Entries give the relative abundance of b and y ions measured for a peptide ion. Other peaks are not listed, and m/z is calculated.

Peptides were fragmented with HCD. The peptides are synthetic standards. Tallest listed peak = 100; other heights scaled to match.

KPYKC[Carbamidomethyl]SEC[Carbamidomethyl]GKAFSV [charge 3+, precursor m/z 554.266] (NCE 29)
1144.476;4 = y10
1110.471;3 = b9
984.445;3 = y9
897.413;3 = y8
893.419;2 = b7
772.355;18 = b13²⁺
768.371;14 = y7
766.847;100 = y13²⁺
728.839;19 = b12²⁺
718.321;15 = y12²⁺
655.305;13 = b11²⁺
636.789;8 = y11²⁺
619.786;6 = b10²⁺
608.340;10 = y6
555.739;5 = b9²⁺
551.319;2 = y5
527.228;5 = b8²⁺
517.313;2 = b4
447.213;7 = b7²⁺
389.218;9 = b3
384.689;3 = y7²⁺
382.692;2 = b6²⁺
352.187;2 = y3
339.176;2 = b5²⁺
226.155;6 = b2
205.118;28 = y2
118.086;14 = y1

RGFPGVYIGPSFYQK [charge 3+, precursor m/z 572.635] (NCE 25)
1102.557;5 = y9
947.510;9 = b9
939.493;18 = y8
890.488;14 = b8
826.409;86 = y7
777.404;100 = b7
769.388;55 = y6
751.888;4 = y13²⁺
672.335;7 = y5
614.341;78 = b6
585.303;4 = y4
551.782;2 = y9²⁺
515.273;15 = b5
474.259;5 = b9²⁺
470.250;7 = y8²⁺
445.748;6 = b8²⁺
438.235;4 = y3
413.708;12 = y7²⁺
389.206;14 = b7²⁺
385.198;25 = y6²⁺
361.198;1 = b3
307.674;6 = b6²⁺
275.171;2 = y2
258.140;1 = b5²⁺
147.113;3 = y1

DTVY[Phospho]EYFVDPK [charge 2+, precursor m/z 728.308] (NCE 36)
1140.465;10 = y8
897.435;6 = y7
851.286;1 = b6
768.393;9 = y6
688.223;1 = b5
605.329;8 = y5
559.180;4 = b4
458.261;6 = y4
359.193;9 = y3
316.150;2 = b3
244.166;100 = y2
217.082;14 = b2
147.113;15 = y1

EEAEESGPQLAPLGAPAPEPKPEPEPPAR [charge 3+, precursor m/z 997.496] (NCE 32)
1921.018;2 = y19
1849.981;12 = y18
1752.928;1 = y17
1639.844;5 = y16
1582.822;3 = y15
1511.785;29 = y14
1414.733;3 = y13
1343.695;18 = y12
1331.180;1 = y26²⁺
1266.658;5 = y25²⁺
1246.643;1 = y11
1202.137;12 = y24²⁺
1158.621;10 = y23²⁺
1141.501;3 = b11
1130.110;18 = y22²⁺
1117.600;22 = y10
1081.584;2 = y21²⁺
1070.464;2 = b10
1020.547;1 = y9
1017.555;12 = y20²⁺
961.013;43 = y19²⁺
957.380;1 = b9
925.494;100 = y18²⁺
892.452;27 = y8
876.968;5 = y17²⁺
820.426;17 = y16²⁺
791.915;7 = y15²⁺
756.396;44 = y14²⁺
732.268;2 = b7
707.870;4 = y13²⁺
672.351;17 = y12²⁺
666.357;19 = y6
588.215;3 = b5
559.304;9 = y10²⁺
459.172;7 = b4
446.730;2 = y8²⁺
440.262;42 = y4
343.209;1 = y3
330.130;19 = b3
259.092;22 = b2
175.119;4 = y1

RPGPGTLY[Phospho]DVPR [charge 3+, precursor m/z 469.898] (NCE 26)
1037.445;5 = b9
1000.450;2 = y8
842.381;15 = y6
729.297;100 = y5
679.389;19 = b7
617.287;1 = b11²⁺
577.766;6 = y10²⁺
568.760;45 = b10²⁺
566.305;49 = b6
519.226;6 = b9²⁺
486.267;46 = y4
472.218;5 = y7²⁺
465.257;15 = b5
461.713;5 = b8²⁺
421.694;37 = y6²⁺
408.235;2 = b4
371.240;26 = y3
340.198;5 = b7²⁺
311.183;9 = b3
283.656;6 = b6²⁺
272.172;60 = y2
254.161;70 = b2
175.119;9 = y1

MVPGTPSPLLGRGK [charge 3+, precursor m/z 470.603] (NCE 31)
1082.632;7 = y11
1025.610;3 = y10
924.562;65 = y9
827.510;12 = y8
740.478;45 = y7
643.425;16 = y6
639.880;1 = y13²⁺
632.348;7 = b13²⁺
590.346;100 = y12²⁺
541.819;15 = y11²⁺
530.341;64 = y5
513.309;20 = y10²⁺
462.785;50 = y9²⁺
417.257;44 = y4
414.259;9 = y8²⁺
370.742;43 = y7²⁺
265.674;9 = y5²⁺
231.116;32 = b2
147.113;4 = y1